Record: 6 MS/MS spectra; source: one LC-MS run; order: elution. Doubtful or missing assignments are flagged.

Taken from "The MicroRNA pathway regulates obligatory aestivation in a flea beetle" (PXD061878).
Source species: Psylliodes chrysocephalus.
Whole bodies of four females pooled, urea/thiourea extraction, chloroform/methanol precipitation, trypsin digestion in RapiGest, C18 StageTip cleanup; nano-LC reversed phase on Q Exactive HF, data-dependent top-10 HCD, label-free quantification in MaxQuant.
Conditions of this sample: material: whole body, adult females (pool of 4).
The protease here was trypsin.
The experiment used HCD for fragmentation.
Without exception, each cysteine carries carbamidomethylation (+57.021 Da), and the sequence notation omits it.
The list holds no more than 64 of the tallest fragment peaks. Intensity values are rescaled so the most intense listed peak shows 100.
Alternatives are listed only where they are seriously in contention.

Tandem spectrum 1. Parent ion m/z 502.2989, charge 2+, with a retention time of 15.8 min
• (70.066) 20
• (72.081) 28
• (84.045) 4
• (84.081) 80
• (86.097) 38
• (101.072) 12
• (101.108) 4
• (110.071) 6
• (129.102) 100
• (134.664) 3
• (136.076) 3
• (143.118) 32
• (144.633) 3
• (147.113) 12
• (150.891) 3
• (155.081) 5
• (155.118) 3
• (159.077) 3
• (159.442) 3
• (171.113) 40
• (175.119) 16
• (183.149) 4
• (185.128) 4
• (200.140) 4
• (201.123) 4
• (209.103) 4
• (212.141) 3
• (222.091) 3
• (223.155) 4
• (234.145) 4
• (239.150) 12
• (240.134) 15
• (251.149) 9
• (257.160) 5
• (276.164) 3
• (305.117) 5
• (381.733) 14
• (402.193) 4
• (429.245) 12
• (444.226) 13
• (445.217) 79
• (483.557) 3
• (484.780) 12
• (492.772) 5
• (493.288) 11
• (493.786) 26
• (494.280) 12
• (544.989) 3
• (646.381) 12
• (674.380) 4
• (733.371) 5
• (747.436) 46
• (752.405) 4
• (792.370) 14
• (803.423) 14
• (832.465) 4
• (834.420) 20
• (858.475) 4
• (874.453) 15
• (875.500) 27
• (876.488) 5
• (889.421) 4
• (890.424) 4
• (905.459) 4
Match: KQTGSLLTR
Confidence: favoured
Assigned peaks:
84.045 → immonium Q-NH3
84.081 → immonium K-NH3
86.097 → immonium L/I
101.072 → immonium Q
101.108 → a1+
175.119 → y1+
239.150 → b2-H2O+
240.134 → b2-NH3+
257.160 → b2+
276.164 → y2+
429.245 → y8-H2O++
493.288 → prec-H2O++
493.786 → prec-NH3++
646.381 → y6+
747.436 → y7+
858.475 → y8-NH3+
875.500 → y8+

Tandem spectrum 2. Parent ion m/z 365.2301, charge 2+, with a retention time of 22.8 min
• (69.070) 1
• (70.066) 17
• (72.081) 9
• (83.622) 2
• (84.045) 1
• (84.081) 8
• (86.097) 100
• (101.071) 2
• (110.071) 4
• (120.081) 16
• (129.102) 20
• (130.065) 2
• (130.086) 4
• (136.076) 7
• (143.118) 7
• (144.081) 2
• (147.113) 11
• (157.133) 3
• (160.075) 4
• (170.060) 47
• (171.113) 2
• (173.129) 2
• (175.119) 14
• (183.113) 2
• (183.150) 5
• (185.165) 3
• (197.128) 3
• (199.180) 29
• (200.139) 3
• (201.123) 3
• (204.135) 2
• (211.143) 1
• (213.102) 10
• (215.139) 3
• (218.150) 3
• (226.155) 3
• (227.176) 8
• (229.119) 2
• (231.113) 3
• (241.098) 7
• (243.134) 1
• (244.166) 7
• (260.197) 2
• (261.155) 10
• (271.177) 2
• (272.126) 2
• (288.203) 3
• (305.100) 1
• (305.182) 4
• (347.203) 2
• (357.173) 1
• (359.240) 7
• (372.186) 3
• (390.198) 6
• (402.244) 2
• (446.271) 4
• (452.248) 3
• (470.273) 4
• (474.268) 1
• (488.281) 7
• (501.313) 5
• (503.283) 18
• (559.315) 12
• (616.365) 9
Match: LLLEGGK
Confidence: secure
Theoretical neutral mass: 728.4432 Da; Taxon: Psylliodes chrysocephalus
Assigned peaks:
84.045 → immonium E-H2O
84.081 → immonium K-NH3
86.097 → immonium L/I
129.102 → y1-H2O+
130.086 → y1-NH3+
147.113 → y1+
199.180 → a2+
204.135 → y2+
215.139 → internal-LE-CO
227.176 → b2+
243.134 → internal-LE
261.155 → y3+
372.186 → y4-H2O+
390.198 → y4+
503.283 → y5+
616.365 → y6+

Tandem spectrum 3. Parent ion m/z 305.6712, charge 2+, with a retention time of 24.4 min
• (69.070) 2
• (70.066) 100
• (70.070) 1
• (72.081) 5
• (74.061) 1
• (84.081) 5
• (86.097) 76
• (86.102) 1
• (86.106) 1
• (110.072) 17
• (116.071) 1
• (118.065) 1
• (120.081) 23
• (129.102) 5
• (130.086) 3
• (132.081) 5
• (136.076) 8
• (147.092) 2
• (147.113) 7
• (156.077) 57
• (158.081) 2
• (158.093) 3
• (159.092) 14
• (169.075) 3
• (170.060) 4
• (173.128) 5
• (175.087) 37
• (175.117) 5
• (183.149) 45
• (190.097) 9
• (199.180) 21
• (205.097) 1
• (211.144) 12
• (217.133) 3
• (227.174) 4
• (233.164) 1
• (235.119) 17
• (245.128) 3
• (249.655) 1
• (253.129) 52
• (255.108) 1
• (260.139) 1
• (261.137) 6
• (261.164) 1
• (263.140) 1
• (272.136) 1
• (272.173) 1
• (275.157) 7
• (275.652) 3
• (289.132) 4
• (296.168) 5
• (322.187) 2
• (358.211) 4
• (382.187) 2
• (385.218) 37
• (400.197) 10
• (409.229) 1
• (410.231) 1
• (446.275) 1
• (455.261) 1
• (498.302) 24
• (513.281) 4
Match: no peptide assigned

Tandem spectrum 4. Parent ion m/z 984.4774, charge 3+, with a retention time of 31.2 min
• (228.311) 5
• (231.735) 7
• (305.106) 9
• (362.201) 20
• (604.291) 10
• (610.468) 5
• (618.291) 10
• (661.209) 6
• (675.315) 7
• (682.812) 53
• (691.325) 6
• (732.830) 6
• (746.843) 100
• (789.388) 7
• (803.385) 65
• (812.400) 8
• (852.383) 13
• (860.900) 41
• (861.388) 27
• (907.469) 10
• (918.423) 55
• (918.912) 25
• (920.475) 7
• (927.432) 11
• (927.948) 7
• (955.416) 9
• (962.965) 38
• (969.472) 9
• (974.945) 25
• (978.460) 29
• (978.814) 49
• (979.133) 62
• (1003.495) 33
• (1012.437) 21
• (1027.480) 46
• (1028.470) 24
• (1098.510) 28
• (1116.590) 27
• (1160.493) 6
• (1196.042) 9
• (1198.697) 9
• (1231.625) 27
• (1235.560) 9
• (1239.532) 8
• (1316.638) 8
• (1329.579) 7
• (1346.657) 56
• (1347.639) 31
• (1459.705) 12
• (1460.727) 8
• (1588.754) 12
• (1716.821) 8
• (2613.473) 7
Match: not identified

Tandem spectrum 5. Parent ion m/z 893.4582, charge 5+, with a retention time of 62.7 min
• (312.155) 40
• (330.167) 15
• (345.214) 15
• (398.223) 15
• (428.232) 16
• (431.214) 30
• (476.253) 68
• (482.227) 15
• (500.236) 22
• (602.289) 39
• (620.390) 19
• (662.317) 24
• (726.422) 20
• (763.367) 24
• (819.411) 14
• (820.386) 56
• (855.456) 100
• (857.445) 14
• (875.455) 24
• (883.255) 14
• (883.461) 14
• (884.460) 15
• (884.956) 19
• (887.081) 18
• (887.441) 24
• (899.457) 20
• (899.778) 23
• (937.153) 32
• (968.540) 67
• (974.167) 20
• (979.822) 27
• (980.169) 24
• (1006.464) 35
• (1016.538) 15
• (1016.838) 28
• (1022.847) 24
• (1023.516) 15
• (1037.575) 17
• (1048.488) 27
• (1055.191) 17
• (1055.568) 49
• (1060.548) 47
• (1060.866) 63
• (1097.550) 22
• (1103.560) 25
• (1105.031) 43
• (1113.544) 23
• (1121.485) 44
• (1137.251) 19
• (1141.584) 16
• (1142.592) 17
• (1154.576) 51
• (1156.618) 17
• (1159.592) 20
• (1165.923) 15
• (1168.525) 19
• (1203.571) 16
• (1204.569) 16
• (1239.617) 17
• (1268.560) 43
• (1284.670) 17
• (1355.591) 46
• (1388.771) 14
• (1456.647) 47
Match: LRLDIDELSTQNQQLQQTIAEKDHQYQHTLIQMGGLEK
Confidence: probable
Theoretical neutral mass: 4462.2551 Da; Taxon: Psylliodes chrysocephalus
Assigned peaks:
428.232 → b7++
476.253 → b8-NH3++
726.422 → b6+
819.411 → b14-NH3++
855.456 → b7+
857.445 → y8-H2O+
875.455 → y8+
884.460 → b15++
884.956 → b15++ 13C
899.457 → y23+++
937.153 → y24+++
968.540 → b8+
979.822 → y25+++
1037.575 → b9-H2O+
1055.568 → b9+
1060.548 → y27+++
1105.031 → y19-NH3++
1113.544 → y19++
1156.618 → b10+
1165.923 → y30+++
1284.670 → b11+
Another precursor seems to contribute: DTITSFDWGTGEPTMK/2 at m/z 893.40, with b3+ 330.167, b4+ 431.214, y6+ 662.317, y7+ 763.367, y8+ 820.386, y9+ 1006.464, y10+ 1121.485, y11+ 1268.560, y12+ 1355.591, y13+ 1456.647

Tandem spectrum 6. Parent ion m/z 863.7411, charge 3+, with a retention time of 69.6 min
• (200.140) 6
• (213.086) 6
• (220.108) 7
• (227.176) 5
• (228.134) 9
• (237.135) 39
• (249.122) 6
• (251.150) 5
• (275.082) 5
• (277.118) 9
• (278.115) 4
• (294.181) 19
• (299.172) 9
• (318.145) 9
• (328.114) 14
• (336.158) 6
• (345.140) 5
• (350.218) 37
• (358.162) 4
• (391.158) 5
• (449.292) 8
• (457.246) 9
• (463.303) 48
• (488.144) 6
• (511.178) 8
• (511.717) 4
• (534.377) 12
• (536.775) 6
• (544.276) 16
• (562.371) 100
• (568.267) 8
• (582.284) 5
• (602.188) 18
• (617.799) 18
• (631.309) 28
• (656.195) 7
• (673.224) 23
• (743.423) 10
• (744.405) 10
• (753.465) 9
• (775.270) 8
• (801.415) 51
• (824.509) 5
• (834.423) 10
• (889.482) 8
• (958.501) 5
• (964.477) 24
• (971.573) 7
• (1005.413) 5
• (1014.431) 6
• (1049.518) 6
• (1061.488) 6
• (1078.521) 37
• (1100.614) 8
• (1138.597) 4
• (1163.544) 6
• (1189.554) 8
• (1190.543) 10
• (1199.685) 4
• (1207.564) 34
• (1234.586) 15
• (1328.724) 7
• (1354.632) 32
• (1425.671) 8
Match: no confident match